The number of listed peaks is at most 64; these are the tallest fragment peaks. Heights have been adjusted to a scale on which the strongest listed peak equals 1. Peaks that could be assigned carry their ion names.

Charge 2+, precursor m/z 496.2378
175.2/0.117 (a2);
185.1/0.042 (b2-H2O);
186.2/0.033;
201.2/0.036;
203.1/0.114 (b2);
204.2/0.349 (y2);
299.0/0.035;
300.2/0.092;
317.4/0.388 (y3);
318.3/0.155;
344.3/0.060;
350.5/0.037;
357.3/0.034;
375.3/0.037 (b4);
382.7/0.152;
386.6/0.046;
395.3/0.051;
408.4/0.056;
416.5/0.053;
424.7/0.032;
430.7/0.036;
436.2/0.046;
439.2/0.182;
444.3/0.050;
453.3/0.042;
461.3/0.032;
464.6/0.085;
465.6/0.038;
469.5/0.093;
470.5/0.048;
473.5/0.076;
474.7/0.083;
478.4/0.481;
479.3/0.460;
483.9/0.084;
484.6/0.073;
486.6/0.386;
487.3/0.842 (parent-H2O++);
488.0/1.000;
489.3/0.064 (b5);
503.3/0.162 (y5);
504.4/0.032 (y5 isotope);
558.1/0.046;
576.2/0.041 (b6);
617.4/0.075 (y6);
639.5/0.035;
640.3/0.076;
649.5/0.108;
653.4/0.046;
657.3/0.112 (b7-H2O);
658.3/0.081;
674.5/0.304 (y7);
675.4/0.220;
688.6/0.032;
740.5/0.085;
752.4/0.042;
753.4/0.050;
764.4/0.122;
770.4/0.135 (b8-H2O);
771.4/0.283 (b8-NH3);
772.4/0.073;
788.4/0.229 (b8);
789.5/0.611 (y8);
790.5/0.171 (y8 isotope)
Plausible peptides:
* DSDGNSVIGK, probability 0.99
Modified residues: none; Share of listed intensity explained: 44%; Bonds covered: 7 of 9; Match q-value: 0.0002; Neutral mass: 990.461 Da; Stretches of unproven order: D1-S2, G9-K10

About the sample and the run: Species listed for the study: Bathymodiolus thermophilus and Bathymodiolus azoricus. The sample: material: gill tissue. The proteins underwent trypsin digestion. The fragment scans are low resolution (about ±0.5 m/z).